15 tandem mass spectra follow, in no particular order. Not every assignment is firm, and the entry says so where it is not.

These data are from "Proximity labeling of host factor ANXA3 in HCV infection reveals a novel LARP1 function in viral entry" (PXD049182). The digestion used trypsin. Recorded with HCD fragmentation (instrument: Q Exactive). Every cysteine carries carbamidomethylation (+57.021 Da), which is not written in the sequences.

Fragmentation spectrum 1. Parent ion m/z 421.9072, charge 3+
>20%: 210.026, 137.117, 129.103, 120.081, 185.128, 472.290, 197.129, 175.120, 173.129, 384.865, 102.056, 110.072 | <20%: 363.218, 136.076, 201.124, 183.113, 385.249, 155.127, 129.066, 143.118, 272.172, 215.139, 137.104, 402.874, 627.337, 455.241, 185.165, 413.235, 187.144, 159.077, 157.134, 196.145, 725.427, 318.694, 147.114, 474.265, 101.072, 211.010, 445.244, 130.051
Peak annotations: a1 = 101.07, y1 = 185.13, y5++ = 318.69, y3 = 385.25, y8++ = 455.24
Best candidate: QILSADDK(+8.01)TVR(+10.01)
Confidence in the match: weak, 40%
Lower-ranked matches: other (weak, 60%)
Neutral mass: 1262.700 Da

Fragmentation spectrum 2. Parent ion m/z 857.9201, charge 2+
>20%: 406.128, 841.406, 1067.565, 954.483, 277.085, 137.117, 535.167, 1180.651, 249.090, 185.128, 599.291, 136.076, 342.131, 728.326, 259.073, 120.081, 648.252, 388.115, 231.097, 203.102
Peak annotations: y1-H2O = 137.12, a2 = 249.09, b2-H2O = 259.07, b2 = 277.09, b3-H2O = 388.12, b3 = 406.13, b4 = 535.17, y5 = 599.29, b5 = 648.25, y6 = 728.33, y7 = 841.41, y8 = 954.48, y9 = 1067.57, y10 = 1180.65
Best candidate: M(+15.99)EEEILLLEDQNSK(+8.01)
Confidence in the match: very strong, 99%
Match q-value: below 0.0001; Neutral mass: 1713.826 Da

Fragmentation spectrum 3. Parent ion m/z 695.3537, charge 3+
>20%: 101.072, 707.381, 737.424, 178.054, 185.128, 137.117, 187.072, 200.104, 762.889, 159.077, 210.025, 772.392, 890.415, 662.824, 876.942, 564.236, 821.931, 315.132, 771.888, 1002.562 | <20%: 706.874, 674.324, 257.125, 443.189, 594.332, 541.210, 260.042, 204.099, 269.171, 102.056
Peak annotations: immonium Q = 101.07, immonium E = 102.06, a2 = 159.08, y1 = 185.13, b2 = 187.07, int AQ = 200.10, int QQ = 257.13, b3 = 315.13, b4 = 443.19, y11++ = 594.33, b12++ = 674.32, y13++ = 707.38, y7 = 737.42, y14-H2O++ = 762.89, y14++ = 771.89, y16-NH3++ = 876.94, y9 = 1002.56
Best candidate: DAQQVEPEGQEK(+8.01)PSPATVR(+10.01)
Confidence in the match: very strong, 99%
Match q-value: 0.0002; Neutral mass: 2083.039 Da

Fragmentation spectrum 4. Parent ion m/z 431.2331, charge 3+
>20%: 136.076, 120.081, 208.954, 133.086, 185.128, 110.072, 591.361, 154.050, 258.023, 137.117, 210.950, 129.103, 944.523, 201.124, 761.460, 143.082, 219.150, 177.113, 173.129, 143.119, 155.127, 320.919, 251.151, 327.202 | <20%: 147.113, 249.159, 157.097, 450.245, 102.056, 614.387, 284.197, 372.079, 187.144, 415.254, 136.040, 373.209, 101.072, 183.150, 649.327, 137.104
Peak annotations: nothing assigned
Best candidate: no reliable match
Neutral mass: 1290.677 Da

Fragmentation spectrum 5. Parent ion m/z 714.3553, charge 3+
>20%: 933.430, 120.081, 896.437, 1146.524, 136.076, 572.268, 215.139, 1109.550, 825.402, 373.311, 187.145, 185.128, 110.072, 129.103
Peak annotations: immonium F = 120.08, y1 = 185.13, y5 = 572.27, b9 = 825.40, b10 = 896.44, y8 = 933.43, b13 = 1109.55, y11 = 1146.52
Best candidate: R(+10.01)GTGGVDTAAVGGVFDVSNADR(+10.01)
Confidence in the match: strong, 90%
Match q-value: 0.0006; Neutral mass: 2140.044 Da

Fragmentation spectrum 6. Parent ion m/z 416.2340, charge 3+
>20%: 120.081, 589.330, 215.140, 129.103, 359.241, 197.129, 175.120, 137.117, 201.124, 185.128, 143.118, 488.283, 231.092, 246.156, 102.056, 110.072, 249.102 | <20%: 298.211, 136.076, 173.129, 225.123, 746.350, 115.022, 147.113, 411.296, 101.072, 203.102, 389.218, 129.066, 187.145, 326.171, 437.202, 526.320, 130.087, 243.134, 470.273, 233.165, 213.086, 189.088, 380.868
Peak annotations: immonium Q = 101.07, y1 = 185.13, y2 = 298.21, y3 = 411.30, y4 = 526.32
Best candidate: GK(+8.01)LDGNQDLIR(+10.01)
Confidence in the match: weak, 60%
Lower-ranked matches: other (weak, 40%)
Neutral mass: 1245.680 Da

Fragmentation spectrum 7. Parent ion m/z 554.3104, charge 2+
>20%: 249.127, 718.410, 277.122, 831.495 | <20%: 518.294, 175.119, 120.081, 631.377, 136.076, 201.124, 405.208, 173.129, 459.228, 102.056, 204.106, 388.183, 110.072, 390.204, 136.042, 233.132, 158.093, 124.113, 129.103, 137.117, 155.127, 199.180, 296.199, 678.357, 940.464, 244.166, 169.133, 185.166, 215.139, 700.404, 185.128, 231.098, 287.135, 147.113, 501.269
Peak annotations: immonium E = 102.06, a1 = 136.04, y1-NH3 = 158.09, int IS-CO = 173.13, y1 = 175.12, int IS = 201.12, int LT = 215.14, int TE = 231.10, a2 = 249.13, b2 = 277.12, y2-NH3 = 287.14, y3-NH3 = 388.18, b3 = 390.20, y3 = 405.21, b4-H2O = 459.23, y4-NH3 = 501.27, y4 = 518.29, y5 = 631.38, y6-H2O = 700.40, y6 = 718.41, y7 = 831.50
Best candidate: M(+31.99)LISILTER
Confidence in the match: strong, 85%
Lower-ranked matches: other (very weak, 15%)
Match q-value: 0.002; Neutral mass: 1106.606 Da

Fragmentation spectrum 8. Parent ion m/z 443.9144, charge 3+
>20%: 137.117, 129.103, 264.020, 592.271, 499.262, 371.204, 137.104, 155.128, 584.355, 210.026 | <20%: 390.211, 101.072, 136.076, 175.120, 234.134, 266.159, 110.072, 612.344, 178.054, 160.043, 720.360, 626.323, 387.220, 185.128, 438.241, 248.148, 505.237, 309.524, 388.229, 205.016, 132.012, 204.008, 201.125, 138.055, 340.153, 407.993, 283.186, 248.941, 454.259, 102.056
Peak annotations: immonium Q = 101.07, y1-H2O = 137.12, y1 = 155.13, y2-NH3 = 266.16, y2 = 283.19, p-NH3+++ = 438.24, b4 = 454.26, y5 = 626.32
Best candidate: K(+8.01)AM(+15.99)VNK(+8.01)DDIQK(+8.01)
Confidence in the match: moderate, 70%
Lower-ranked matches: other (very weak, 30%)
Neutral mass: 1328.721 Da

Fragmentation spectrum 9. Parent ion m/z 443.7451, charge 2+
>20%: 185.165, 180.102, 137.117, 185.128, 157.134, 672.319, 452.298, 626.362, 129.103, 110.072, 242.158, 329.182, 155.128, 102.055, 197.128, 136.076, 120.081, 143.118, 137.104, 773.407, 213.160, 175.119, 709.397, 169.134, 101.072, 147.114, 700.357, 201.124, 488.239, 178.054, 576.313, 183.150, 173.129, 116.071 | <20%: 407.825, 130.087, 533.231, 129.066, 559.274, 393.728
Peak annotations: y1-H2O = 137.12, y1 = 155.13, b2-CH4SO = 197.13, y2 = 242.16, y4 = 452.30, y6 = 626.36, y7-CH4SO = 709.40
Best candidate: IM(+15.99)SSPLSK(+8.01)
Confidence in the match: very strong, 99%
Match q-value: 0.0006; Neutral mass: 885.476 Da

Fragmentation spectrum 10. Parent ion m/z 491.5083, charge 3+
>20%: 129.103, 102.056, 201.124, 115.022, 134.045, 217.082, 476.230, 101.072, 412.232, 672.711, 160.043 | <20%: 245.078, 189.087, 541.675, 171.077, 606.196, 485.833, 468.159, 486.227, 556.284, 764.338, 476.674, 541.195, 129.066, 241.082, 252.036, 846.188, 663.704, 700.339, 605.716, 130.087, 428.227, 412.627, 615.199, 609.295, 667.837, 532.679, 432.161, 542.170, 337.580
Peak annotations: immonium Q = 101.07, immonium E = 102.06, y1 = 134.05, y2-H2O = 245.08, b5 = 428.23, b11-NH3++ = 468.16, b11++ = 476.67, p-NH3+++ = 485.83, b12-NH3++ = 532.68, b12++ = 541.20, b7 = 556.28, b13++ = 605.72, y7 = 846.19
Best candidate: KGQGGAGAGDDEEED + a calcium ion in place of two protons (+37.947 Da) (site open)
Confidence in the match: strong, 90%
Neutral mass: 1471.503 Da

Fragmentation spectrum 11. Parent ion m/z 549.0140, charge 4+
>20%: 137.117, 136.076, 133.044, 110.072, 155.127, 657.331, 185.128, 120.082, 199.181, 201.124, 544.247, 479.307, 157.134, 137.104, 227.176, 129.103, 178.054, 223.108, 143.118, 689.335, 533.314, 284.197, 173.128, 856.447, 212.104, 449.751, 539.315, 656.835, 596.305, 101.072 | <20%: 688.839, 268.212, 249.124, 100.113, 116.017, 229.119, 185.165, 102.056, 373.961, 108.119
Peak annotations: immonium E = 102.06, immonium H = 110.07, immonium C(cam) = 133.04, immonium Y = 136.08, y1-H2O = 137.12, y1 = 155.13, y2 = 268.21, y4 = 479.31, b4 = 544.25, b5 = 657.33, y12++ = 688.84
Best candidate: K(+8.01)YEDICPSTHNM(+15.99)DVPNIK(+8.01)
Confidence in the match: strong, 90%
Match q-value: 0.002; Neutral mass: 2192.027 Da

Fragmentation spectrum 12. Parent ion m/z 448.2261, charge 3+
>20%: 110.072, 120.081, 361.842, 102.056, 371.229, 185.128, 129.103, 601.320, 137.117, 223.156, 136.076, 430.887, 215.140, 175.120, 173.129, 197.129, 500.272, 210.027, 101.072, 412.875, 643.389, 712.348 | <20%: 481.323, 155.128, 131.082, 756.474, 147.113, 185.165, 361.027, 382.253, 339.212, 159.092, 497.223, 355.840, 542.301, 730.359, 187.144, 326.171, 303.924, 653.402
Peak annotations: a1 = 101.07, immonium E = 102.06, immonium H = 110.07, immonium F = 120.08, y1 = 185.13, y8+++ = 326.17, y3 = 371.23, y4 = 500.27, y5 = 601.32, y6-H2O = 712.35, y6 = 730.36
Best candidate: QHTFVETESVR(+10.01)
Confidence in the match: very strong, 99%
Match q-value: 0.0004; Neutral mass: 1341.656 Da

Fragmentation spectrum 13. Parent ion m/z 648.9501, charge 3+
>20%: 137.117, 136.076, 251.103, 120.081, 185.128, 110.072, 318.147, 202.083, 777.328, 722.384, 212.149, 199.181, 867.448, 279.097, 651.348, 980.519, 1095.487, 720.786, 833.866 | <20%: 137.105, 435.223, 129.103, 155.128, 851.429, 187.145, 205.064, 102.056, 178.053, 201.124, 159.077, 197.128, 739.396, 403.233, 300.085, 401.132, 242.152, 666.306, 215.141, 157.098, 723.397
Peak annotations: immonium Y = 136.08, y1 = 185.13, a2 = 251.10, b2 = 279.10, y3 = 435.22, y11++ = 720.79, y12++ = 777.33, y13++ = 833.87
Best candidate: DYLLCDYNR(+10.01)DGDSYR(+10.01)
Confidence in the match: moderate, 80%
Lower-ranked matches: other (very weak, 20%)
Neutral mass: 1943.828 Da

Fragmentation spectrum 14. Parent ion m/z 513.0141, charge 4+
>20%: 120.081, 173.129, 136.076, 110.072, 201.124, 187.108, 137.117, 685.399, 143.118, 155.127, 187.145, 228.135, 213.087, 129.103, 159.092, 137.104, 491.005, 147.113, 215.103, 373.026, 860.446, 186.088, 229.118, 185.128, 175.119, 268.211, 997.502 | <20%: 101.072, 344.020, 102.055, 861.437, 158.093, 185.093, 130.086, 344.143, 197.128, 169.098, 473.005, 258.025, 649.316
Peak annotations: immonium E = 102.06, immonium H = 110.07, y1-H2O = 137.12, y1 = 155.13, immonium W = 159.09, a2 = 187.11, b2 = 215.10, y2 = 268.21, int DVE = 344.14, y7 = 860.45, y15++ = 861.44, y8 = 997.50
Best candidate: VDINAPDVEVHGPDWHLK(+8.01)
Confidence in the match: strong, 90%
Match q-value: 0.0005; Neutral mass: 2048.027 Da

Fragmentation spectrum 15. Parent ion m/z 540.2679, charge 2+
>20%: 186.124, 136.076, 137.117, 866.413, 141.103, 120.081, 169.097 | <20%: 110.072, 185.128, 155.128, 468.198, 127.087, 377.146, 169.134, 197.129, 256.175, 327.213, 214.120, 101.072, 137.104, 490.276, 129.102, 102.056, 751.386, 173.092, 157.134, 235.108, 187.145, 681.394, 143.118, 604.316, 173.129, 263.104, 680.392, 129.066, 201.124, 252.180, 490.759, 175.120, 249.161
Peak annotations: immonium F = 120.08, immonium Y = 136.08, y1-H2O = 137.12, y1 = 155.13, int AT = 173.09, a2 = 186.12, b2 = 214.12, int YA = 235.11, y2 = 256.18, int DF = 263.10, y3 = 327.21, int DFN = 377.15, y4 = 490.28, y5 = 604.32, y6 = 751.39, y7 = 866.41
Best candidate: NVDFNYATK(+8.01)
Confidence in the match: very strong, 99%
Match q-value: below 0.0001; Neutral mass: 1078.521 Da